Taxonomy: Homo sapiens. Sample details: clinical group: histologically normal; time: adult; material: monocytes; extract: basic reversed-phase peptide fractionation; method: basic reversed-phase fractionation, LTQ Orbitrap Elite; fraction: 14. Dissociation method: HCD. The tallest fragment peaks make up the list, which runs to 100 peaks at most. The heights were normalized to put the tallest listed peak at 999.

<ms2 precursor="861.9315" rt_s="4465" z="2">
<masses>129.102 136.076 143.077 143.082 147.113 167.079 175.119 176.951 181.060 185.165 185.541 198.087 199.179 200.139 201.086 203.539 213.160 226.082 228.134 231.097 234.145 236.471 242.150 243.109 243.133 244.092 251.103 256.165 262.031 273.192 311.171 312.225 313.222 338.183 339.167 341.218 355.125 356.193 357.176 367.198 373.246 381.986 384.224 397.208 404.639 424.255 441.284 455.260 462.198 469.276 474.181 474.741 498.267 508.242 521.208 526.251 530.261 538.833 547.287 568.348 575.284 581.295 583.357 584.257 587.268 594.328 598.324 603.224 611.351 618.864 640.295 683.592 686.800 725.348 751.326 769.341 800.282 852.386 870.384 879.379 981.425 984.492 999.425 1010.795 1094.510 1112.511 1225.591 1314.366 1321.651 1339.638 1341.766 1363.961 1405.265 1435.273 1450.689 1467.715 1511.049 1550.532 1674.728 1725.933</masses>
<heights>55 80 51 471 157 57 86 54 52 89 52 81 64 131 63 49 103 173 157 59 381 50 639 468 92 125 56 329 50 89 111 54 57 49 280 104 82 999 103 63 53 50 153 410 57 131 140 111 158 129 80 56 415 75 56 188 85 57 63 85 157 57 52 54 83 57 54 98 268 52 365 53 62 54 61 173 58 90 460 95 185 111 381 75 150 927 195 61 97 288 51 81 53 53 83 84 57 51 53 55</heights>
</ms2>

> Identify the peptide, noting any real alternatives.
#1 [+43.0058]-VLQNILETENEYSK [99%]

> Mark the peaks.
m/z 129.10: y1-H2O
m/z 136.08: immonium Y
m/z 143.08: b1
m/z 147.11: y1
m/z 200.14: int. NI-CO
m/z 226.08: int. EN-H2O
m/z 228.13: int. NI
m/z 231.10: int. ET
m/z 234.15: y2
m/z 242.15: int. LQ
m/z 243.11: int. QN
m/z 243.13: int. LE
m/z 244.09: int. EN
m/z 251.10: int. YS
m/z 256.17: b2
m/z 341.22: int. NIL
m/z 356.19: int. LQN
m/z 367.20: b3-NH3
m/z 384.22: b3
m/z 397.21: y3
m/z 469.28: int. LQNI
m/z 474.18: int. ETEN
m/z 498.27: b4
m/z 508.24: y4-H2O
m/z 526.25: y4
m/z 583.36: a5
m/z 594.33: b5-NH3
m/z 611.35: b5
m/z 640.30: y5
m/z 725.35: y12-H2O++
m/z 751.33: y6-H2O
m/z 769.34: y6
m/z 870.38: y7
m/z 981.43: y8-H2O
m/z 999.43: y8
m/z 1094.51: y9-H2O
m/z 1112.51: y9
m/z 1225.59: y10
m/z 1339.64: y11

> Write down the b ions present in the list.
b1, b2, b3, b4 and b5.

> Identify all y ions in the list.
y1, y2, y3, y4, y5, y6, y7, y8, y9, y10 and y11.